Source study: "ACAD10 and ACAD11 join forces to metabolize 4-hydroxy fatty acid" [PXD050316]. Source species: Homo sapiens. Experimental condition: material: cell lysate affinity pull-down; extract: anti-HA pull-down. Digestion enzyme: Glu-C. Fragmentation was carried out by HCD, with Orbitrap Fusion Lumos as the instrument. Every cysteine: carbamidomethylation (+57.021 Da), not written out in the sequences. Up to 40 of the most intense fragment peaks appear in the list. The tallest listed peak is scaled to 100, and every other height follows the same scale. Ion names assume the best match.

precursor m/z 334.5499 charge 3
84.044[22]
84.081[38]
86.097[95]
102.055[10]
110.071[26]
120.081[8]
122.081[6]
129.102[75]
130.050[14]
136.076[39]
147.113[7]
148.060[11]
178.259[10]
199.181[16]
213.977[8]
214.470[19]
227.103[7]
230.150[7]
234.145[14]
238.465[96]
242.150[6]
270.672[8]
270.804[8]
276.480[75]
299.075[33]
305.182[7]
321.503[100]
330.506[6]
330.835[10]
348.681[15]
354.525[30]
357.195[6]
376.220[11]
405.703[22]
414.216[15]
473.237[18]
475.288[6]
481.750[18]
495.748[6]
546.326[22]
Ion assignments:
147.113: y1+ +K
234.145: y2+ +S
305.182: y3+ +A
376.220: y4+ +A
475.288: y5+ +V
546.326: y6+ +A
129.102: y1-H2O+
199.181: a2+
84.081: Imm-K-NH3
86.097: Imm-L/I
Candidate sequences:
#1 LITKAVAASK	firm
Mods: none
Elemental formula: C45H84N12O13
Theoretical neutral mass: 1000.6281 Da
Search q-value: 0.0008
Neutral mass: 1000.628 Da
Stretches of unproven order: L1-K4